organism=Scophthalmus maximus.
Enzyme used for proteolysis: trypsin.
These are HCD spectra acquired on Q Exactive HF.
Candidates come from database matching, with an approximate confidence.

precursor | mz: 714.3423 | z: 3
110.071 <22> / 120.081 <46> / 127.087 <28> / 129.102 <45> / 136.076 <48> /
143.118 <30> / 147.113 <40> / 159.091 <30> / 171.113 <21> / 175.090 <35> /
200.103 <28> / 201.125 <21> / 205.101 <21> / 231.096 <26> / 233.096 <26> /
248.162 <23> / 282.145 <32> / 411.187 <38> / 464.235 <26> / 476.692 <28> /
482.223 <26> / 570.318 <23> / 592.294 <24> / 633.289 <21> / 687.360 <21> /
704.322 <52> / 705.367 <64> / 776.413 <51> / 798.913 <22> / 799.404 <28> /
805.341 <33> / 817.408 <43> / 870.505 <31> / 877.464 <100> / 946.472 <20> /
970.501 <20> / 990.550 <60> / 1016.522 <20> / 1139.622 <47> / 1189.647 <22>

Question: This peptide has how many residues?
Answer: Residues: 19.

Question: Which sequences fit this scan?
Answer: MTTDENIM[Oxidation]AQLTALQSETK (confident)

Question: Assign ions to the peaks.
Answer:
* 877.46 = y8+
* 990.55 = y9+
* 776.41 = y7+
* 129.10 = y1-H2O+
* 147.11 = y1+
* 805.34 = b7+
* 464.24 = y4+
* 233.10 = b2+
* 592.29 = y5+
* 248.16 = y2+
* 1189.65 = y11+
* 205.10 = a2+
* 687.36 = y6-H2O+

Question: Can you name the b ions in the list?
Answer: b2 and b7.

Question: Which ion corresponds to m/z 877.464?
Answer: At m/z 877.464: y8+, corresponding to the last 8 residues (TALQSETK), charge 1+.

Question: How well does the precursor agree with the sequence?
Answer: By calculation the m/z is 714.3415, which means an error of +1.1 ppm.